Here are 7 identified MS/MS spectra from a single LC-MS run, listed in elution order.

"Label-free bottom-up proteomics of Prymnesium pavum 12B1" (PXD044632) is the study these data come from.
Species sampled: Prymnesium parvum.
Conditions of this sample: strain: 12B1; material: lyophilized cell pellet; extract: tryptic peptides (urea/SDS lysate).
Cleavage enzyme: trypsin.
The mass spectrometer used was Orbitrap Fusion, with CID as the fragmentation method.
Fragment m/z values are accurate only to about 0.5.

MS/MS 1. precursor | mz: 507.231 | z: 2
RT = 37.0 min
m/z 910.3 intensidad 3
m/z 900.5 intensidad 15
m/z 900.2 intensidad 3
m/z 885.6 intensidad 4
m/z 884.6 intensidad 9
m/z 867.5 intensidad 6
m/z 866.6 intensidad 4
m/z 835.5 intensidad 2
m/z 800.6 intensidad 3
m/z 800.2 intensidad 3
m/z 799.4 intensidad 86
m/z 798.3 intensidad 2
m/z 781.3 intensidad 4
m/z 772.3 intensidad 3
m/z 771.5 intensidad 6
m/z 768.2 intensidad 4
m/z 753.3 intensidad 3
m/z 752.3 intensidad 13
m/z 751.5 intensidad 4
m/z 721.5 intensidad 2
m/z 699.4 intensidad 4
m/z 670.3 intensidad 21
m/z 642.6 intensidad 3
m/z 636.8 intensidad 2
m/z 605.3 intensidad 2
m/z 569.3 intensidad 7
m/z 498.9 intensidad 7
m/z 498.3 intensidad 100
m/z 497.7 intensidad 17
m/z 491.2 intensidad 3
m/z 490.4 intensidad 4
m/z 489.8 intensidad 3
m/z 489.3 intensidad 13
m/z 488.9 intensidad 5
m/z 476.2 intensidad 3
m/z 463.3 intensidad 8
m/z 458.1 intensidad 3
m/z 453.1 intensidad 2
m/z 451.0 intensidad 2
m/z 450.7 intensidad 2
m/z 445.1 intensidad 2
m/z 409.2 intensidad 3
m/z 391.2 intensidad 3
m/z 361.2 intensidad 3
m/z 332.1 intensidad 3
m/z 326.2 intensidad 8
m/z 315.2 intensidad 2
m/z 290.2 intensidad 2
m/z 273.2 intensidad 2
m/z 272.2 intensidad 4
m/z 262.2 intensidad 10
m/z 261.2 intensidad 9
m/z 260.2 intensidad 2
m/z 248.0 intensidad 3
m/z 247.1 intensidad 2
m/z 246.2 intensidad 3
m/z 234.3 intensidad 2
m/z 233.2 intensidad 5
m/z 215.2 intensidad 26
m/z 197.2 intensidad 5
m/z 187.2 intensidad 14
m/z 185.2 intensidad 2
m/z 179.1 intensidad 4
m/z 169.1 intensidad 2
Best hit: LTETC[Carbamidomethyl]FDK
Match confidence: 99%
Close rivals: none in contention
Fragment matches: 498.3 prec-H2O++, 799.4 y6, 215.2 b2, 670.3 y5, 900.5 y7, 187.2 a2, 752.3 b6, 262.2 y2, 326.2 b3-H2O, 569.3 y4, 867.5 b7, 197.2 b2-H2O, 781.3 y6-H2O, 753.3 b6 isotope, 800.2 y6 isotope, 409.2 y3, 605.3 b5

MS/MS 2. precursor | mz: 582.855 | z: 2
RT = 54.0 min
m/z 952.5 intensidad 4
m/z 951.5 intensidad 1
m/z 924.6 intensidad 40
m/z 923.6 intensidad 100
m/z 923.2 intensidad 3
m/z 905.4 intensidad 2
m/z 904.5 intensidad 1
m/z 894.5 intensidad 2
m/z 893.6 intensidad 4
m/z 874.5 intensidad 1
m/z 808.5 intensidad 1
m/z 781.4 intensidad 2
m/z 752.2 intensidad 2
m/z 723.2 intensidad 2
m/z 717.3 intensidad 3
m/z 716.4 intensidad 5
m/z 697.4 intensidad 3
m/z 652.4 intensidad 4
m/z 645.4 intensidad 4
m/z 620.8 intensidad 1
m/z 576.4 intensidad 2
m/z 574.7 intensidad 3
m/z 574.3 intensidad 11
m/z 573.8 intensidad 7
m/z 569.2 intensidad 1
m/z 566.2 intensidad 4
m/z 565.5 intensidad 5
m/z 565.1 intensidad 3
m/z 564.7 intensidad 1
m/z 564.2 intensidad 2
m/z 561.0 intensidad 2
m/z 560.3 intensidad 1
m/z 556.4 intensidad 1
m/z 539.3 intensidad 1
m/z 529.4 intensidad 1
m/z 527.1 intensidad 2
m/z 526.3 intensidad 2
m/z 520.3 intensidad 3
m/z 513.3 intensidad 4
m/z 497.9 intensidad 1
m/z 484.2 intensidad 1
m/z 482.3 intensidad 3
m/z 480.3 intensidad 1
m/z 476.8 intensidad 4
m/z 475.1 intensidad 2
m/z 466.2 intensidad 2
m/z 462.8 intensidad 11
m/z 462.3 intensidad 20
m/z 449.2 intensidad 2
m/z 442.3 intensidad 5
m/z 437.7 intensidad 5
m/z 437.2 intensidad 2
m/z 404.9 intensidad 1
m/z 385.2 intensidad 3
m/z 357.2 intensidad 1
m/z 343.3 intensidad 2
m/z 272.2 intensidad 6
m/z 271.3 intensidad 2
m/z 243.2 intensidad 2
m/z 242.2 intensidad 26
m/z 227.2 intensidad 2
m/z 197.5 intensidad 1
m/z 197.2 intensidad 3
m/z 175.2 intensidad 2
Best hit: LKPEIAAGLPR
Match confidence: 99%
Close rivals: none in contention
Fragment matches: 923.6 y9, 924.6 y9 isotope, 242.2 b2, 462.3 y9++, 272.2 y2, 442.3 y4, 893.6 b9, 652.4 b6, 513.3 y5, 697.4 y7, 385.2 y3, 526.3 y10++, 894.5 b9 isotope

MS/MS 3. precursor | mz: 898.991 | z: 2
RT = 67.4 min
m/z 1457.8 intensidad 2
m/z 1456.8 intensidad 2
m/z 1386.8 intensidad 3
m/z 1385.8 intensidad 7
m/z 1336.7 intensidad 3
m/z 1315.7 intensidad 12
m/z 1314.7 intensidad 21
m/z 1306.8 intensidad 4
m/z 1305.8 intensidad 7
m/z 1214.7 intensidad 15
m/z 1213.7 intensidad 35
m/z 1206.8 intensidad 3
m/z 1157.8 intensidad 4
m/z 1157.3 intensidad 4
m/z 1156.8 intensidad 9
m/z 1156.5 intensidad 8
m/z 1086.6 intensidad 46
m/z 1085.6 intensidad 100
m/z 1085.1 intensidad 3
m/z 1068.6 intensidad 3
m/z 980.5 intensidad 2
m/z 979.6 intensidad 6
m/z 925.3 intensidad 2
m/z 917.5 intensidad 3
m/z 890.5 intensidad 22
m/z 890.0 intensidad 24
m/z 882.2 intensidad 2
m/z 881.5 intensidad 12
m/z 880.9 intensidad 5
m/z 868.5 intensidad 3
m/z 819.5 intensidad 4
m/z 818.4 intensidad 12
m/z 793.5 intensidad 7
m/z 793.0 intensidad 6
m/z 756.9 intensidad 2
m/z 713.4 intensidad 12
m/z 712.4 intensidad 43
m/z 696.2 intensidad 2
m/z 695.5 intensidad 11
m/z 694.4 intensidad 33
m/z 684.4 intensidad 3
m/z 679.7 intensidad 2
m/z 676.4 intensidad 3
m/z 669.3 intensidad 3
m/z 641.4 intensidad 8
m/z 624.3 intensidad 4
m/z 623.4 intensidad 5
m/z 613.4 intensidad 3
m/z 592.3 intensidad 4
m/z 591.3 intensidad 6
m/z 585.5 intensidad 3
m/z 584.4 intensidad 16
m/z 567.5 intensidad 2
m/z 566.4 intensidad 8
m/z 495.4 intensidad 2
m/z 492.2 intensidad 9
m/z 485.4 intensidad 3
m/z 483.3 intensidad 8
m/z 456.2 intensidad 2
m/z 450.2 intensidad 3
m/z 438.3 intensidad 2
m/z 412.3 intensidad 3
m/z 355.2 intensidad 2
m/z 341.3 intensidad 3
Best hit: LVQAATGAPAVNIVSNSGK
Match confidence: 99%
Close rivals: none in contention
Fragment matches: 1085.6 y11, 1086.6 y11 isotope, 712.4 b8, 1213.7 y13, 694.4 b8-H2O, 890.0 prec-H2O++, 1314.7 y14, 584.4 b6, 1214.7 y13 isotope, 1315.7 y14 isotope, 713.4 b8 isotope, 818.4 y8, 1156.8 y12, 492.2 y5, 483.3 b5, 641.4 b7, 566.4 b6-H2O, 1385.8 y15, 1305.8 b14, 979.6 b11, 591.3 y6, 793.0 y17++, 623.4 b7-H2O, 819.5 y8 isotope, 1306.8 b14 isotope, 1206.8 b13, 917.5 y9, 341.3 b3, 1068.6 y11-NH3, 412.3 b4, 1386.8 y15 isotope, 613.4 a7, 585.5 b6 isotope, 980.5 b11 isotope, 1456.8 y16, 567.5 b6-H2O isotope, 1457.8 y16 isotope

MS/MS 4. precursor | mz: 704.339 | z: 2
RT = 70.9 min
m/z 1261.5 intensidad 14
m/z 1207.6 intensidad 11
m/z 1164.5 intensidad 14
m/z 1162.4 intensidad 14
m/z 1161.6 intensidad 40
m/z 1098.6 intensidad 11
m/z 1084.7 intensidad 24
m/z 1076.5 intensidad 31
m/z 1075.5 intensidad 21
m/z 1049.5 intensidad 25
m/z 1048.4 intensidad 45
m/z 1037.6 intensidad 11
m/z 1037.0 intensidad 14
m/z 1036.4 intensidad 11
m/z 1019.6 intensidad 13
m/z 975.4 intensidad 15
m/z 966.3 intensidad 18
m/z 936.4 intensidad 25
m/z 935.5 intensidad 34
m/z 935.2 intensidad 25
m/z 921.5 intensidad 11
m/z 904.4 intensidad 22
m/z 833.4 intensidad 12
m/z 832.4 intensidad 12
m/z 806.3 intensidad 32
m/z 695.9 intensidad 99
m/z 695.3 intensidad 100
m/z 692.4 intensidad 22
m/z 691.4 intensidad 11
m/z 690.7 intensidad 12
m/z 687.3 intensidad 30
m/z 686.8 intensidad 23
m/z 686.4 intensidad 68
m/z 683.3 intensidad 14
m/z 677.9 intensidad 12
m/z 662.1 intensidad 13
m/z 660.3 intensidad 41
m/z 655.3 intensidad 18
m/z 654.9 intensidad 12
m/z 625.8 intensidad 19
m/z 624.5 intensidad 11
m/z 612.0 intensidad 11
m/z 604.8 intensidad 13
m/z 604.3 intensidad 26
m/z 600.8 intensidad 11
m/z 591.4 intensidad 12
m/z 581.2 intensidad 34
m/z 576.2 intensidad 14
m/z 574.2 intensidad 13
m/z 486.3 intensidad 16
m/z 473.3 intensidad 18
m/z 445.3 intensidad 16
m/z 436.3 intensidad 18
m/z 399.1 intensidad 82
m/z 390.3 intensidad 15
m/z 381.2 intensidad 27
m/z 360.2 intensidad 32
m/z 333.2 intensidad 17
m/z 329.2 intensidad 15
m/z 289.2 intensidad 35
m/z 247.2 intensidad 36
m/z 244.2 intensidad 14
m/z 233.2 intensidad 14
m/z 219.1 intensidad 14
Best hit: VFLLEDDEHYK
Match confidence: 99%
Close rivals: none in contention
Fragment matches: 695.3 prec-H2O++, 1048.4 y8, 1161.6 y9, 247.2 b2, 935.5 y7, 581.2 y9++, 806.3 y6, 360.2 b3, 1049.5 y8 isotope, 936.4 y7 isotope, 473.3 b4, 445.3 a4, 1162.4 y9 isotope, 576.2 y4, 219.1 a2, 1261.5 b10, 654.9 y10++, 832.4 b7, 691.4 y5, 1098.6 b9

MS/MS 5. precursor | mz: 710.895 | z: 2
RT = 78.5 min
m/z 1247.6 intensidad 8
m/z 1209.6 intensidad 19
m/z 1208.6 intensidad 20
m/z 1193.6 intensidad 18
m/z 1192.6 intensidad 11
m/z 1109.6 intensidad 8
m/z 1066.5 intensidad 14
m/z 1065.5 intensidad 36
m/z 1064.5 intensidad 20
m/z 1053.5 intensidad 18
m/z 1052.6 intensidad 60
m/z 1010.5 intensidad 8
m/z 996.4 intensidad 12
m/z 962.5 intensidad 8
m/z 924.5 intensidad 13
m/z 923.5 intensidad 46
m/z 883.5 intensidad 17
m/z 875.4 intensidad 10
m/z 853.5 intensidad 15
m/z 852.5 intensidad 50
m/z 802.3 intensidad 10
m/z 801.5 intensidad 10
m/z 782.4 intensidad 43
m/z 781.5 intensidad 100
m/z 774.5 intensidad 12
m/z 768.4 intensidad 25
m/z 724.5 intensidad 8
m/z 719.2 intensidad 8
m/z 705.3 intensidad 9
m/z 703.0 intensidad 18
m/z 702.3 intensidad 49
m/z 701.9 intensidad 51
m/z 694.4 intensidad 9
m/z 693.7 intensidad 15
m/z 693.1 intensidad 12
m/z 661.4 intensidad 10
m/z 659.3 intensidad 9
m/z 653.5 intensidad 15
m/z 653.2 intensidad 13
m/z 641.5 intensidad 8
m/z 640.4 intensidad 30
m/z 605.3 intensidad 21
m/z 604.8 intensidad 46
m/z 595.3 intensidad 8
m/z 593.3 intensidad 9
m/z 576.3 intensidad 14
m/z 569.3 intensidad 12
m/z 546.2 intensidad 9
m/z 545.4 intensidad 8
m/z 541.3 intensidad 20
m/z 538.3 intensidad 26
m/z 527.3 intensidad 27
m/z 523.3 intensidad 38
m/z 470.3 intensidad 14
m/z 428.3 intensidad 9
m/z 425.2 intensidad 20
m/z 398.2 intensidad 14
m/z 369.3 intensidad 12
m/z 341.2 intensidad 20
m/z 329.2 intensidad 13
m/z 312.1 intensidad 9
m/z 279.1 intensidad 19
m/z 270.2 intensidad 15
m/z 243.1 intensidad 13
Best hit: VIGVEAAGADLLHR
Match confidence: 99%
Close rivals: none in contention
Fragment matches: 781.5 y7, 1052.6 y10, 701.9 prec-H2O++, 852.5 y8, 604.8 y12++, 923.5 y9, 782.4 y7 isotope, 640.4 b7, 538.3 y4, 768.4 b9, 341.2 a4, 541.3 a6, 425.2 y3, 1208.6 y12, 1209.6 y12 isotope, 1053.5 y10 isotope, 883.5 b10, 853.5 y8 isotope, 270.2 b3, 576.3 y11++, 470.3 a5, 924.5 y9 isotope, 653.2 y5, 569.3 b6, 369.3 b4, 996.4 b11, 661.4 y13++, 312.1 y2, 1109.6 b12, 724.5 y6, 641.5 b7 isotope

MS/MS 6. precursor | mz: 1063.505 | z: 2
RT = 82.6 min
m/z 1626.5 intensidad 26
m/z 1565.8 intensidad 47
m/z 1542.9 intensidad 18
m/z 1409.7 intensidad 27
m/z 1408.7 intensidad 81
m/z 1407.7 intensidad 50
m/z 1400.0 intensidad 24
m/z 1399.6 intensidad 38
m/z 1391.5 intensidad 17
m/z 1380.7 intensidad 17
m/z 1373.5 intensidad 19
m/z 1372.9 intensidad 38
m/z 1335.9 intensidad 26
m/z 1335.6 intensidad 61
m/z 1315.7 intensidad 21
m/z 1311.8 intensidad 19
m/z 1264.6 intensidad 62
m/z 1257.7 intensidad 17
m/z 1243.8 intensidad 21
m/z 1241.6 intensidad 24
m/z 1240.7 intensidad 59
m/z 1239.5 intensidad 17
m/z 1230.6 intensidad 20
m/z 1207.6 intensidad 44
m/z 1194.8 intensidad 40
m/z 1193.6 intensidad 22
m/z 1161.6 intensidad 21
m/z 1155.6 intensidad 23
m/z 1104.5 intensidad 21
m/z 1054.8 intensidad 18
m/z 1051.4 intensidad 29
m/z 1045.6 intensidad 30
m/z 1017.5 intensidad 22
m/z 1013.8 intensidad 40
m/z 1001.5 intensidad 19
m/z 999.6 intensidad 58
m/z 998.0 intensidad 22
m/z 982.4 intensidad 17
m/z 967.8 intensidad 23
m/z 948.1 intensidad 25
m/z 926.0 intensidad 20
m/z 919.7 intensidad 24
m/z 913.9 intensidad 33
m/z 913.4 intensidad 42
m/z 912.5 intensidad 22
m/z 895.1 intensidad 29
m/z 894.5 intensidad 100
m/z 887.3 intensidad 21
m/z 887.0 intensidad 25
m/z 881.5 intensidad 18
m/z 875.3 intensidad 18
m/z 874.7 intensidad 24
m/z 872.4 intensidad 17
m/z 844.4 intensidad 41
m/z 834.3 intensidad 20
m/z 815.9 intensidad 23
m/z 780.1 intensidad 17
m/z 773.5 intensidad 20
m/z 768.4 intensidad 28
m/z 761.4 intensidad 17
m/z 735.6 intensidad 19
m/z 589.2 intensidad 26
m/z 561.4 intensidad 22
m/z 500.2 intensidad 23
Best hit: NFDTLSIAGPHEAPDLGSER
Match confidence: 90%
Close rivals: none in contention
Fragment matches: 1264.6 y12, 1335.6 y13, 1565.8 b15, 1207.6 y11, 844.4 y8, 768.4 y15++, 561.4 y5, 773.5 y7 or b7-H2O

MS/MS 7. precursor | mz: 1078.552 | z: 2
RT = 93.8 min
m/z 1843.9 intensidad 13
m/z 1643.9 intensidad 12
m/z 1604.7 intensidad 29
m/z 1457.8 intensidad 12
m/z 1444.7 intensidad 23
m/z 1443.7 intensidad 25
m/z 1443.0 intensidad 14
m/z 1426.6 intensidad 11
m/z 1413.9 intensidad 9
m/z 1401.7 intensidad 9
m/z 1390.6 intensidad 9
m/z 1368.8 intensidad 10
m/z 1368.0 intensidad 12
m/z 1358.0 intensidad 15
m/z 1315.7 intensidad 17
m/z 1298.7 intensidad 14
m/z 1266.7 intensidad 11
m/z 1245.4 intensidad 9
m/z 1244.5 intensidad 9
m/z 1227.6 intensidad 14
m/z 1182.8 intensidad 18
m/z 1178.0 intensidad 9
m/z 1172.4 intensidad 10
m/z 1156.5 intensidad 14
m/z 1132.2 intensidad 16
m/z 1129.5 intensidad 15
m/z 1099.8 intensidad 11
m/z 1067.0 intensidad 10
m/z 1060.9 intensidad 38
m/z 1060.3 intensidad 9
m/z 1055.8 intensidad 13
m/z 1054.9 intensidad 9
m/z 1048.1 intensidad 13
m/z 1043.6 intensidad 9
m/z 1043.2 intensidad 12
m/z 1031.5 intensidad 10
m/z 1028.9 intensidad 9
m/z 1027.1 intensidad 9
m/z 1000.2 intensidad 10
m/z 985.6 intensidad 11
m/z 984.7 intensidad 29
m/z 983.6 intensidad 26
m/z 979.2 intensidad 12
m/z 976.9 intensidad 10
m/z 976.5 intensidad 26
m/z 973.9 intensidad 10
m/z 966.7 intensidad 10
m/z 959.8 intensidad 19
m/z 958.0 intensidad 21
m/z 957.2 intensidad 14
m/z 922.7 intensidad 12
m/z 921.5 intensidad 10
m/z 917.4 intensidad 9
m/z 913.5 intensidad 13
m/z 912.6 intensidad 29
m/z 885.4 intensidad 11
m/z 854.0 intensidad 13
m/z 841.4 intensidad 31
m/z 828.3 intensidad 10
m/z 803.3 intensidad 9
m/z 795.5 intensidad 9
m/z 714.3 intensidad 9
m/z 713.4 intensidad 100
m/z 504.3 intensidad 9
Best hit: ADLVNFEANGAAAAQPIQLSR
Match confidence: 99%
Close rivals: none in contention
Fragment matches: 713.4 y6, 841.4 y7, 912.6 y8, 983.6 y9, 1443.7 b15, 1444.7 b15 isotope, 1315.7 b14, 1156.5 b12-NH3, 1298.7 b14-NH3, 1227.6 b13-NH3, 913.5 y8 isotope, 1043.2 y20++, 1643.9 y16, 1426.6 b15-NH3, 1031.5 b10, 1244.5 b13, 714.3 y6 isotope, 1245.4 b13 isotope